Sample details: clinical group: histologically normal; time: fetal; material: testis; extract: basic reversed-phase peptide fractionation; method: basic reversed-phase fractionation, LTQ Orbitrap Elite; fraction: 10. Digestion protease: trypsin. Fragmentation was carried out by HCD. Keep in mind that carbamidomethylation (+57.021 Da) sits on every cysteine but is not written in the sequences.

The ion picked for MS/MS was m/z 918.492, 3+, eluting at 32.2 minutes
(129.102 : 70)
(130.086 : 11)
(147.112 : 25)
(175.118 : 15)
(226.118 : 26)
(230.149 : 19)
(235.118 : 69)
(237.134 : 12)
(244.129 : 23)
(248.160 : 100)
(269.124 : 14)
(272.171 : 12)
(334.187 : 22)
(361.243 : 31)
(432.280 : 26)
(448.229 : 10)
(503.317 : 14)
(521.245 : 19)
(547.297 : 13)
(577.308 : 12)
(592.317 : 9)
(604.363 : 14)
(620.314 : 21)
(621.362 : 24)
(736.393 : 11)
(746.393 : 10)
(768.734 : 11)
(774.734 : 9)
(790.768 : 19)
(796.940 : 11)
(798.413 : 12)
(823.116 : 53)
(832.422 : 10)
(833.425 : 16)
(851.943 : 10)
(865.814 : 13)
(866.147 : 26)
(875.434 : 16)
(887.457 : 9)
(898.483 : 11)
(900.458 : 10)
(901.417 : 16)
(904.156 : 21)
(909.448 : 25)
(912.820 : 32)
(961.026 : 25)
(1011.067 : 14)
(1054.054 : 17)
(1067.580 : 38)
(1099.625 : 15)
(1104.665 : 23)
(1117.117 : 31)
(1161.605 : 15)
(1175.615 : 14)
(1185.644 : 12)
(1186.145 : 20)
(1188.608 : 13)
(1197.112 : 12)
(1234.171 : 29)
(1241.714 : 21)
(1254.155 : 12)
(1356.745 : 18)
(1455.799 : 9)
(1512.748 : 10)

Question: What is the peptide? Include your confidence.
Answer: (carb)-DKPHVNVGTIGHVDHGKTTLTAAITK
Estimated confidence: 0.99

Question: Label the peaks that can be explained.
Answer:
mz,ion
129.102,y(1)-H2O+
130.086,y(1)-NH3+
147.112,y(1)+
226.118,internal TAA-H2O
230.149,y(2)-H2O+
235.118,internal PH
237.134,internal HV
244.129,internal TAA
248.160,y(2)+
269.124,b(2)-H2O+
334.187,internal PHV
361.243,y(3)+
432.280,y(4)+
448.229,internal PHVN
503.317,y(5)+
521.245,b(4)+
547.297,internal PHVNV
592.317,a(5)+
604.363,y(6)+
620.314,b(5)+
621.362,y(12)++
790.768,y(23)+++
796.940,y(15)++
823.116,y(24)+++
833.425,b(7)+
865.814,y(25)+++
866.147,y(25)+++ M+1
909.448,b(17)-NH3++
912.820,p-NH3+++
961.026,y(19)++
1067.580,y(21)++
1104.665,y(11)+
1117.117,y(22)++
1161.605,b(11)+
1185.644,y(23)++
1186.145,y(23)++ M+1
1188.608,b(23)-NH3++
1197.112,b(23)++
1234.171,y(24)++
1241.714,y(12)+
1356.745,y(13)+
1512.748,b(14)+